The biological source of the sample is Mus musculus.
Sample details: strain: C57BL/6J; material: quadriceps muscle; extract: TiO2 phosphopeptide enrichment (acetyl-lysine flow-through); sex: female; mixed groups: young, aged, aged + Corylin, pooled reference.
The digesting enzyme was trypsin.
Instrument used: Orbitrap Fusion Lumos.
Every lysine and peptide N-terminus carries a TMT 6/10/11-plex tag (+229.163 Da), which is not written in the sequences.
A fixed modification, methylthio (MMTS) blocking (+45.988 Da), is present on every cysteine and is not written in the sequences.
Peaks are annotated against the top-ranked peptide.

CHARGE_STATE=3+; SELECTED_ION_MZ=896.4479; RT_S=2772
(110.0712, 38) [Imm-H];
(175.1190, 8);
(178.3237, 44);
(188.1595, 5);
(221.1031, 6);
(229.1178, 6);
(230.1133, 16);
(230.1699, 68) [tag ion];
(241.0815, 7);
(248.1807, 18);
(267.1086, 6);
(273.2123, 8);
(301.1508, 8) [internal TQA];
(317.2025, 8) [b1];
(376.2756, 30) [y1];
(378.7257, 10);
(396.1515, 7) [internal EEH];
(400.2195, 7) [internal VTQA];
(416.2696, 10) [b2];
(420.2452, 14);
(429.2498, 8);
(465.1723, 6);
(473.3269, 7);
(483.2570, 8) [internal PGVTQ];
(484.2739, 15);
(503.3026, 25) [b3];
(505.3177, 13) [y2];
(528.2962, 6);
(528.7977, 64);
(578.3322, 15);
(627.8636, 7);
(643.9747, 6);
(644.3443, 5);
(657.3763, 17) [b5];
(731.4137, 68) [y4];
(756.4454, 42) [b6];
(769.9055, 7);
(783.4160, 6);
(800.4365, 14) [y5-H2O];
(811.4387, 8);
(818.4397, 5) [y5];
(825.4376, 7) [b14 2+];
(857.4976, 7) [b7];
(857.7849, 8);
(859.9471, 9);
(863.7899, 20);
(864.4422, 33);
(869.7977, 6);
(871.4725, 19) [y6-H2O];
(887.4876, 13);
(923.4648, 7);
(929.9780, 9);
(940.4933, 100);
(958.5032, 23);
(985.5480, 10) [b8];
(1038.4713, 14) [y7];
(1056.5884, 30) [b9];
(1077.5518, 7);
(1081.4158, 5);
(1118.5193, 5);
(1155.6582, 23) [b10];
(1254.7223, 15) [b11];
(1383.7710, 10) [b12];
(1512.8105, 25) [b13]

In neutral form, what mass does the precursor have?
The expression (m/z − 1.00728) × 3 evaluates to 2686.322 Da.

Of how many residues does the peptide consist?
21 residues long.

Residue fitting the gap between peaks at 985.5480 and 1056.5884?
The spacing comes out at 71.0404. That corresponds to alanine (A), residue mass 71.0371.

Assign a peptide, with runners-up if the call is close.
1) SVSPGVTQAVVEEHCASPEEK, firm, 99%